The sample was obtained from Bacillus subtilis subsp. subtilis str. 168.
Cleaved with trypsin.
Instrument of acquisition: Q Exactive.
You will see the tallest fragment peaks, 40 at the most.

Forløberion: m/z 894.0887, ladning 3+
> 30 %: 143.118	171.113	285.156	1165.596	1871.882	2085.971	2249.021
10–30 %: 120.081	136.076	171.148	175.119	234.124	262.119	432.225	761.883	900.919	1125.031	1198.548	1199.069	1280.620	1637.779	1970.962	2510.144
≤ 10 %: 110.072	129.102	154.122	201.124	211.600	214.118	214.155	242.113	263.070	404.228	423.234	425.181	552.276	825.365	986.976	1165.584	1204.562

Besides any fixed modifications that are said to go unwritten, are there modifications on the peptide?
Yes, the peptide bears deamidation on N13.

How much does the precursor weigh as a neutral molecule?
2679.244 Da, obtained as 3 × (m/z − 1.00728).

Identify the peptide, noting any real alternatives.
AVNFYDVAYDLEN(+0.98)ALRGSEEFTR
Probability correct: 98%

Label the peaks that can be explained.
175.119 → y1
423.234 → y3
552.276 → y4
825.365 → y7
1165.596 → y10
1280.620 → y11
761.883 → y13^2
1637.779 → y14
900.919 → y15^2
1871.882 → y16
1970.962 → y17
2085.971 → y18
2249.021 → y19
1125.031 → y19^2
1198.548 → y20^2
2510.144 → y21
171.113 → b2
285.156 → b3
432.225 → b4
143.118 → a2
404.228 → a4
214.118 → int VN
234.124 → int NF-CO
262.119 → int NF
425.181 → int NFY
120.081 → imm F
136.076 → imm Y

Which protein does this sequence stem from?
UPF0342 protein YheA (yheA, O07542), residues 2 to 24.